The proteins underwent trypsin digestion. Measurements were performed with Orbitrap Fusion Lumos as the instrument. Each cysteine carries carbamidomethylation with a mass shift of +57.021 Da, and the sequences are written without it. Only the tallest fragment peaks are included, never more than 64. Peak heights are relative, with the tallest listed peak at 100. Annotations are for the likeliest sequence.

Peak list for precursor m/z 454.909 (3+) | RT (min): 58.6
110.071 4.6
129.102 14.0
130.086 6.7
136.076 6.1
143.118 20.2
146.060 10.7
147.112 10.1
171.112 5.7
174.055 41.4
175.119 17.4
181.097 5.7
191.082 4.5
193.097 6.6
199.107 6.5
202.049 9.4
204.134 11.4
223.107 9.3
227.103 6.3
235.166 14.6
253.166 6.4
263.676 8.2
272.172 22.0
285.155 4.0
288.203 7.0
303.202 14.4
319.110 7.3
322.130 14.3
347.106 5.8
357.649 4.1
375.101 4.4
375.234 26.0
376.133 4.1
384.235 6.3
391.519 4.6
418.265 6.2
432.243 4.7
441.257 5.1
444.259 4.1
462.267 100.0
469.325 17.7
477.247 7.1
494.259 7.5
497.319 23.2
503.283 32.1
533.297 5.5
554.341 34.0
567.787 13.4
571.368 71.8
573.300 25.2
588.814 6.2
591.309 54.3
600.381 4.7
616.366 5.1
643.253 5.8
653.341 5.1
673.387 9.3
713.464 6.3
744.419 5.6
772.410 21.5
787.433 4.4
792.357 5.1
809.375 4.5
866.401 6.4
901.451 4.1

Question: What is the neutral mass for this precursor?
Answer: Multiplying (m/z − 1.00728) by 3 gives a neutral mass of 1361.705 Da.

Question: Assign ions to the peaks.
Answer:
y1+ +R	175.119
y2+ +L	288.203
y3+ +S	375.234
y4+ +S	462.267
y5+ +E	591.309
y6+ +W(diox)	809.375
y7+ +G	866.401
b4+	384.235
b5+ +L	497.319
b6+ +G	554.341
b7+ +W(diox)	772.410
b8+ +E	901.451
y4-H2O+	444.259
y5-H2O+	573.300
y6-NH3+	792.357
b2-NH3+	253.166
a5+	469.325
a7+	744.419
GL-CO internal	143.118
GL internal	171.112
GGLG internal	285.155

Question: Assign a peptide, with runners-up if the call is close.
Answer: LRGGLGW(diox)ESSLR
Match probability: 0.90

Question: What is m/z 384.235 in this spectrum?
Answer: Identity of m/z 384.235: b4+ - the first 4 residues (LRGG), charge 1+.

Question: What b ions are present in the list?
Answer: b4, b5, b6, b7 and b8.

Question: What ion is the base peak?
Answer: The peak at m/z 462.267 is assigned to y4+, which represents the last 4 residues (SSLR), charge 1+.